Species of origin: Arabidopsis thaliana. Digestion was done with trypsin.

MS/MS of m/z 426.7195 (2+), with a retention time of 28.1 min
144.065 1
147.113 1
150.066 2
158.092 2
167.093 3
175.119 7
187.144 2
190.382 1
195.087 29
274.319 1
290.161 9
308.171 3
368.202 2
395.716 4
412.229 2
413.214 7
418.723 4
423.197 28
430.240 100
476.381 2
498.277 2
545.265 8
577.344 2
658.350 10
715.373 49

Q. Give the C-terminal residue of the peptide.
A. Arginine, R.

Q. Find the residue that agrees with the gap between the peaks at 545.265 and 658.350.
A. Subtraction gives 113.085, which matches the residue mass of leucine or isoleucine (L/I) (113.084).

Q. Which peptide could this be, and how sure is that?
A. HGIDPTGR
Estimated confidence: 99%

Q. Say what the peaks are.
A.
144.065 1 n/a
147.113 1 n/a
150.066 2 n/a
158.092 2 y1-17
167.093 3 a2
175.119 7 y1
187.144 2 n/a
190.382 1 n/a
195.087 29 b2
274.319 1 n/a
290.161 9 b3-18
308.171 3 b3
368.202 2 n/a
395.716 4 n/a
412.229 2 y4-18
413.214 7 y4-17
418.723 4 n/a
423.197 28 b4
430.240 100 y4
476.381 2 n/a
498.277 2 n/a
545.265 8 y5
577.344 2 n/a
658.350 10 y6
715.373 49 y7

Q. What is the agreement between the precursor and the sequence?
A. From the calculated m/z, 426.7198, an error of -0.6 ppm follows.

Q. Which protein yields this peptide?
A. Tubulin beta-6 chain (TUBB6, P29514), residues 28 to 35; the same sequence is also encoded elsewhere (other genes: 5).

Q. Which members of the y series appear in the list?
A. y1, y4, y5, y6 and y7.